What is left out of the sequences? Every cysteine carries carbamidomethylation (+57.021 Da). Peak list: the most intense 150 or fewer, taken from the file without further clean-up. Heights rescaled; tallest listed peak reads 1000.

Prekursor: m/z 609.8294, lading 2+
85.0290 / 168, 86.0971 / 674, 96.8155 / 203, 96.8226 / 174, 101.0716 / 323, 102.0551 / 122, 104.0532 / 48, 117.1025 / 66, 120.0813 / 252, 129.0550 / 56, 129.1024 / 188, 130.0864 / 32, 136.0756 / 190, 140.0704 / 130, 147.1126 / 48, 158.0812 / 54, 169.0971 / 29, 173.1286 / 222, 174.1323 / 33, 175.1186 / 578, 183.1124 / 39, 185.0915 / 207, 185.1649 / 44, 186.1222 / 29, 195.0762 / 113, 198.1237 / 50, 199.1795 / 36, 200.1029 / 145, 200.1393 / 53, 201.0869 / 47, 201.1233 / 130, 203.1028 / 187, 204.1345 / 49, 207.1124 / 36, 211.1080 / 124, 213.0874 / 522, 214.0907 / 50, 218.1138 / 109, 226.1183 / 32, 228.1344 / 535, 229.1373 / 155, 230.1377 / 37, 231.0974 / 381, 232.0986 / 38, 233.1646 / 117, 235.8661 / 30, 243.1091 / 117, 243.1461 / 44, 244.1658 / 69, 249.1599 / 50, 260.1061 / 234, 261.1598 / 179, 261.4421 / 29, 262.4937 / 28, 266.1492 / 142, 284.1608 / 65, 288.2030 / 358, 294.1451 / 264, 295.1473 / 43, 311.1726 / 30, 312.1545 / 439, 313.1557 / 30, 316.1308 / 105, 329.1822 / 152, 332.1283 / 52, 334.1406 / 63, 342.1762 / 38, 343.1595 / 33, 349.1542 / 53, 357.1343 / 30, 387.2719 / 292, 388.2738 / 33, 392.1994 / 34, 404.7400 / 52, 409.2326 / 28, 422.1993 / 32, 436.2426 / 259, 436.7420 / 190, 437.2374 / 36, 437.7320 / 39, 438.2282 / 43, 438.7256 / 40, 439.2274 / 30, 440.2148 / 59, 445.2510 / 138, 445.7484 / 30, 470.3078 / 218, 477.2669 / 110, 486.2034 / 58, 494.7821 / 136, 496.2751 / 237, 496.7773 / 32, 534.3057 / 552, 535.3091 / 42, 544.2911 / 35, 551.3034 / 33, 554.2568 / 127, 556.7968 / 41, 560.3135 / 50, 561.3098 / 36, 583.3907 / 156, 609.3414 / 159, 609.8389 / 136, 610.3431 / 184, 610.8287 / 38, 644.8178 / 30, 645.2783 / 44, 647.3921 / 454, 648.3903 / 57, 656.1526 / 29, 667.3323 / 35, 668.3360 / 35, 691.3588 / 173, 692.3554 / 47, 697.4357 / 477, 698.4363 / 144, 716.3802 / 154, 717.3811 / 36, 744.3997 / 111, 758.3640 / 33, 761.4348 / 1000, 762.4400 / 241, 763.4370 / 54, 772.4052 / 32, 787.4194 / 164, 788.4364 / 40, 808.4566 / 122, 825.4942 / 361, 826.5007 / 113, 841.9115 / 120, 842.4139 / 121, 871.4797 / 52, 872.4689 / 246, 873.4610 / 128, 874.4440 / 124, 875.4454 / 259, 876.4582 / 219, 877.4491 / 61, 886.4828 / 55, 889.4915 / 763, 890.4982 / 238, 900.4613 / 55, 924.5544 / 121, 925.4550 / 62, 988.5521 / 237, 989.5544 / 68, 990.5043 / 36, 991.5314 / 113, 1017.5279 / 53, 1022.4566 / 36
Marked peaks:
86.0971  L/I immonium
101.0716  Q immonium
102.0551  a(1)
104.0532  M immonium
173.1286  internal TV-CO
174.1323  internal TV-CO isotope
175.1186  y(1)
183.1124  internal TV-H2O
200.1393  internal VQ-CO
201.1233  internal TV
203.1028  a(2)
213.0874  b(2)-H2O
214.0907  b(2)-H2O isotope
228.1344  internal VQ
229.1373  internal VQ isotope
231.0974  b(2)
232.0986  b(2) isotope
243.1091  internal QN
288.2030  y(2)
311.1726  internal TVQ-H2O
312.1545  b(3)-H2O
313.1557  b(3)-H2O isotope
329.1822  internal TVQ
342.1762  internal VQN
387.2719  y(3)
388.2738  y(3) isotope
440.2148  b(4)-H2O
445.2510  y(7) 2+
445.7484  y(7) 2+ isotope
470.3078  y(4)-CH4SO
494.7821  y(8) 2+
534.3057  y(4)
535.3091  y(4) isotope
554.2568  b(5)-H2O
583.3907  y(5)-CH4SO
647.3921  y(5)
648.3903  y(5) isotope
667.3323  b(6)-H2O
697.4357  y(6)-CH4SO
698.4363  y(6)-CH4SO isotope
744.3997  y(6)-NH3
761.4348  y(6)
762.4400  y(6) isotope
763.4370  y(6) 2nd isotope
825.4942  y(7)-CH4SO
826.5007  y(7)-CH4SO isotope
872.4689  y(7)-NH3
889.4915  y(7)
890.4982  y(7) isotope
988.5521  y(8)
989.5544  y(8) isotope
First choice: ETVQNIM[Oxidation]VLR, 99%
Modified residues: oxidation on M7
Calculated monoisotopic mass: 1217.6438 Da
Precursor mass error: +0.4 ppm
Share of listed intensity explained: 57%
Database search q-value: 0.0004
Order taken from the database: E1-T2

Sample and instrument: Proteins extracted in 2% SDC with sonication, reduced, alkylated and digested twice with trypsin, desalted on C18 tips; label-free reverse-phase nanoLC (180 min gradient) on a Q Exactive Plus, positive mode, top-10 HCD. Sample conditions: organism: Synechococcus; treatment: uninfected. Proteins were subjected to digestion with trypsin. Fragmentation | HCD.